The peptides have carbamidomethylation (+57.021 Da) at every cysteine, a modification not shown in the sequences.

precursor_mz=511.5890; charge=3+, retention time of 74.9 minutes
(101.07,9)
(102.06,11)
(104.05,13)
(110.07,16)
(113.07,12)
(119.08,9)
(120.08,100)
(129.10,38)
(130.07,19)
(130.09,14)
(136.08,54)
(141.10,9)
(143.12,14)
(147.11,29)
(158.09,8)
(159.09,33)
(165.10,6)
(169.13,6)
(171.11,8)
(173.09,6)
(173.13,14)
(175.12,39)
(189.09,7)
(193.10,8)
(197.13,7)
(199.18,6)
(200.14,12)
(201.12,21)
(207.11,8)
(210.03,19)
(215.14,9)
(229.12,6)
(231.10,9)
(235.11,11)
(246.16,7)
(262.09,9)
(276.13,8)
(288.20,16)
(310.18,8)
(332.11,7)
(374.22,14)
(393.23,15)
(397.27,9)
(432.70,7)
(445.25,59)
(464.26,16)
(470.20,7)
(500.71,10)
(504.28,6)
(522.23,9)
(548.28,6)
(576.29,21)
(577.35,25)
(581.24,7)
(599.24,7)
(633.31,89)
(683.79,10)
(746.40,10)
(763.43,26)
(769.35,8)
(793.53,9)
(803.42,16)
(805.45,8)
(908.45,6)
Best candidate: EAWTELGLGMAQAR, 0.99
Molecular formula: C66H105N19O21S
Monoisotopic mass: 1531.7453 Da
From protein: Sphingomyelin phosphodiesterase 2 (SMPD2, O60906)
Position in protein: 308-321
Assigned peaks:
101.07	imm. Q
102.06	a1+
104.05	imm. M
158.09	y1-NH3+
159.09	imm. W
173.09	a2+
175.12	y1+
246.16	y2+
374.22	y3+
445.25	y4+
470.20	b4-H2O+
576.29	y5+
599.24	b5-H2O+
633.31	y6+
746.40	y7+
769.35	b7-H2O+
803.42	y8+

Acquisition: Origin (species): Homo sapiens. Recorded for this sample: material: kidney tissue; method: LC-MS/MS, Q Exactive HF. The protease here was trypsin. Fragmentation technique: HCD.